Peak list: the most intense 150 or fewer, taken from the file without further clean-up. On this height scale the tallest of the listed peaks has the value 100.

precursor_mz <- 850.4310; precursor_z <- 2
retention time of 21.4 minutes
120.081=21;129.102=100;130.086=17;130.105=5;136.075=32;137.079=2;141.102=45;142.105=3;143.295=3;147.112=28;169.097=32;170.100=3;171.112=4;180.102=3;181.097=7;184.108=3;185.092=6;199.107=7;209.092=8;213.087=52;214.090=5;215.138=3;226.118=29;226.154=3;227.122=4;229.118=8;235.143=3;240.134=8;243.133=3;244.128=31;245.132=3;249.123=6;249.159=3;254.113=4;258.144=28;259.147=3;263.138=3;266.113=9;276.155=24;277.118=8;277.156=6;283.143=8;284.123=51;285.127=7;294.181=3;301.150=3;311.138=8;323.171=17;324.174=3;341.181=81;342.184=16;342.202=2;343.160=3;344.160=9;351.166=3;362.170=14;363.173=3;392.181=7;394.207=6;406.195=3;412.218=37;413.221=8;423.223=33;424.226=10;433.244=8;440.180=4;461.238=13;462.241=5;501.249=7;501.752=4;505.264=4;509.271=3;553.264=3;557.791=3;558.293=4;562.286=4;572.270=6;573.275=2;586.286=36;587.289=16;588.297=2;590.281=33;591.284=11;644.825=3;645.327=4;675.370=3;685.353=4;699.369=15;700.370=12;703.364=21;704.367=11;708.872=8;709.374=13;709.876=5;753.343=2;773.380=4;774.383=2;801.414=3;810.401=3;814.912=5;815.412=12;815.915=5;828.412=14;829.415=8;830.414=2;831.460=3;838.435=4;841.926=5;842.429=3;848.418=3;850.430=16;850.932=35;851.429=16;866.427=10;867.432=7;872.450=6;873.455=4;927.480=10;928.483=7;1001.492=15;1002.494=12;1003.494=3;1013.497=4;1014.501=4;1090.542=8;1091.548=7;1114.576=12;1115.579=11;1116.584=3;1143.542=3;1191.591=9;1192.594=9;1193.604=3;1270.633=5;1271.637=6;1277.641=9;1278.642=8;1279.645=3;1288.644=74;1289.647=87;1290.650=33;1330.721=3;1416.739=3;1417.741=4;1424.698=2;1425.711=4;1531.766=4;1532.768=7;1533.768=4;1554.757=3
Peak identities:
mz,ion
120.081,imm. F
129.102,y1-H2O+
130.086,y1-NH3+
130.105,y1-H2O+ M+1
136.075,imm. Y
137.079,imm. Y M+1
141.102,a2+
142.105,a2+ M+1
147.112,y1+
169.097,b2+
170.100,b2+ M+1
171.112,int. PT-CO
181.097,int. PT-H2O
185.092,int. PD-CO
199.107,int. PT
213.087,int. PD
214.090,int. PD M+1
215.138,int. EI-CO
226.154,int. KP
229.118,int. VE
235.143,int. YV-CO
243.133,int. EI
244.128,int. DK
245.132,int. DK M+1
249.123,int. FE-CO
249.159,int. IY-CO
258.144,y2-H2O+
259.147,y2-H2O+ M+1
263.138,int. YV
266.113,b3-H2O+
276.155,y2+
277.118,int. FE
277.156,int. IY
283.143,int. YF-CO
284.123,b3+
285.127,b3+ M+1
311.138,int. YF
341.181,int. PDK
342.184,int. PDK M+1
342.202,int. VEI
344.160,int. PTY-H2O
362.170,int. PTY
363.173,int. PTY M+1
392.181,int. YVE
394.207,b4-H2O+
406.195,y3-NH3+
412.218,b4+
413.221,b4+ M+1
423.223,y3+
424.226,y3+ M+1
440.180,int. YFE
461.238,int. PTYV
462.241,int. PTYV M+1
501.249,b9++
501.752,b9++ M+1
505.264,int. YVEI
509.271,b5+
553.264,int. EIYF
557.791,b10++
586.286,y4+
587.289,y4+ M+1
588.297,y4+ M+2
590.281,int. PTYVE
591.284,int. PTYVE M+1
644.825,y10++
645.327,y10++ M+1
699.369,y5+
700.370,y5+ M+1
703.364,int. PTYVEI
704.367,int. PTYVEI M+1
708.872,y11++
709.374,y11++ M+1
709.876,y11++ M+2
773.380,b7+
774.383,b7+ M+1
810.401,y6-H2O+
814.912,y13++
828.412,y6+
829.415,y6+ M+1
830.414,y6+ M+2
850.430,precursor++
872.450,b8+
873.455,b8+ M+1
927.480,y7+
928.483,y7+ M+1
1001.492,b9+
1002.494,b9+ M+1
1003.494,b9+ M+2
1090.542,y8+
1091.548,y8+ M+1
1114.576,b10+
1115.579,b10+ M+1
1116.584,b10+ M+2
1191.591,y9+
1192.594,y9+ M+1
1193.604,y9+ M+2
1270.633,y10-H2O+
1271.637,y10-H2O+ M+1
1277.641,b11+
1278.642,b11+ M+1
1279.645,b11+ M+2
1288.644,y10+
1289.647,y10+ M+1
1290.650,y10+ M+2
1416.739,y11+
1417.741,y11+ M+1
1424.698,b12+
1425.711,b12+ M+1
1531.766,y12+
1532.768,y12+ M+1
1533.768,y12+ M+2
Match: APDKPTYVEIYFEK (confident)
PTMs: none; Backbone bonds with an ion: 13 of 13; Source protein: Argininosuccinate synthase (argG, A3DBU1); Protein positions: 214-227; Species: Acetivibrio thermocellus; Measured neutral mass: 1698.847 Da

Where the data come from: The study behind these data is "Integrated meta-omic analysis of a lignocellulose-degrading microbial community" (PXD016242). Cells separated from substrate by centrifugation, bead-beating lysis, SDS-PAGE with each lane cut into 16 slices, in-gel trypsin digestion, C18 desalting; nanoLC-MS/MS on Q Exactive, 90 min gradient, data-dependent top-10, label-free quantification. Conditions of this sample: organism: SEM1b microbial consortium (Ruminiclostridium thermocellum, Coprothermobacter proteolyticus, Methanothermobacter thermautotrophicus and others); material: cells from culture; medium: spruce cellulose medium; time: 18 h. The protease used was trypsin. Acquisition details: instrument Q Exactive, fragmentation HCD.